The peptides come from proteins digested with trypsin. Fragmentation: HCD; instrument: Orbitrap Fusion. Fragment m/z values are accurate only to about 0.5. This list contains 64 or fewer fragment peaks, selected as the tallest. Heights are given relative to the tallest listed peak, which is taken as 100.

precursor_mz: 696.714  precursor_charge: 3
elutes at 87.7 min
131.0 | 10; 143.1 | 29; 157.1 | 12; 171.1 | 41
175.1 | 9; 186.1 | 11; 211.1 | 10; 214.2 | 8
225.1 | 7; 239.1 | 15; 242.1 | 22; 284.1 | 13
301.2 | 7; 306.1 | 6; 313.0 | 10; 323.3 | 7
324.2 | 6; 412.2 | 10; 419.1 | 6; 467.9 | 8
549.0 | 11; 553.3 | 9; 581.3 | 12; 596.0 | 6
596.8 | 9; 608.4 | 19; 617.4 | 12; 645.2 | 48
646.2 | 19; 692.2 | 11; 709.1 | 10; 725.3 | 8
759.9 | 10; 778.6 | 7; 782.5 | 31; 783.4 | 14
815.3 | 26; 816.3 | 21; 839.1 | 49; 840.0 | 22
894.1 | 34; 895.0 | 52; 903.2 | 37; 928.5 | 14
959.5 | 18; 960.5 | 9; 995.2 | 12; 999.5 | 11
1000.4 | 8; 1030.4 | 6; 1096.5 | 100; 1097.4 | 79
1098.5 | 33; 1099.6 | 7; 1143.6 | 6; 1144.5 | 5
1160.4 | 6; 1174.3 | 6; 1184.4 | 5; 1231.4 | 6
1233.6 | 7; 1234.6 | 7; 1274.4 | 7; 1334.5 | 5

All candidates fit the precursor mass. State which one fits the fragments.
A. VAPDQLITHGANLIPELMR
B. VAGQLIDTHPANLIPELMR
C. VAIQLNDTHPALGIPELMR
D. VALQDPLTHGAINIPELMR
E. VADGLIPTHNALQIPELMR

C, sequence VAIQLNDTHPALGIPELMR. Matched fragment ions of the b and y series: 8 for A, 10 for B, 24 for C, 13 for D and 11 for E.

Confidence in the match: 0.99
Explained peaks: 143.1 a2; 171.1 b2; 175.1 y1; 284.1 b3; 306.1 y2; 323.3 y5²⁺; 412.2 b4; 419.1 y3; 549.0 y10²⁺; 581.3 b11²⁺; 608.4 y11-H2O²⁺; 617.4 y11²⁺; 645.2 y5; 646.2 y5+i; 725.3 y13²⁺; 782.5 y14²⁺; 815.3 y7; 839.1 y15²⁺; 903.2 y16²⁺; 928.5 y8; 959.5 y17²⁺; 995.2 y18²⁺; 999.5 y9; 1000.4 y9+i; 1096.5 y10; 1097.4 y10+i; 1160.4 b11; 1233.6 y11; 1234.6 y11+i; 1334.5 y12